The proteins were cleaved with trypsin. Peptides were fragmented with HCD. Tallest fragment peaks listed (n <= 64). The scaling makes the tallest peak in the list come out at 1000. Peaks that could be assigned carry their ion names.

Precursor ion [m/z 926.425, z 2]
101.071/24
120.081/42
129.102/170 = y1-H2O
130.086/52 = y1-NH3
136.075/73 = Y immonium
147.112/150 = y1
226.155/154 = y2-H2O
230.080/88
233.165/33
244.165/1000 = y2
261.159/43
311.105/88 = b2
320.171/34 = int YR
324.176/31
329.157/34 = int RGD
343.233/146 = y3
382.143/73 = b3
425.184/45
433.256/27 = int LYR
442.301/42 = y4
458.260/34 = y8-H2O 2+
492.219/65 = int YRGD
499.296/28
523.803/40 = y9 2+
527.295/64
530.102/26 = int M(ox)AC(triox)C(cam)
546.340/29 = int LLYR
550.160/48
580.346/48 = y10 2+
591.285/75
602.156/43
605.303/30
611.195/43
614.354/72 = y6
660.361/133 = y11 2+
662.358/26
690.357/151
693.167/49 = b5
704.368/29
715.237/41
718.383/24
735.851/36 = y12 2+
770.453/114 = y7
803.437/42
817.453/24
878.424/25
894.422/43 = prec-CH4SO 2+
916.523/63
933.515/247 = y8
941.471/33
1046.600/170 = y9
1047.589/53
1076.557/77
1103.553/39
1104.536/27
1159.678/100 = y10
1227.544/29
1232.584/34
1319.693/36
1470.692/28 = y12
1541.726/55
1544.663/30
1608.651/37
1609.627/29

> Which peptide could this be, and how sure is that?
YM(ox)AC(triox)C(cam)LLYRGDVVPK, probability 90%

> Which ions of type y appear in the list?
y1, y2, y3, y4, y6, y7, y8, y9, y10, y11 and y12.

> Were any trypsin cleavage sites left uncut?
1, on the C-terminal side of R9.

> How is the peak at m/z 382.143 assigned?
The ion observed at m/z 382.143 is b3. It represents the first 3 residues (YMA), charge 1+.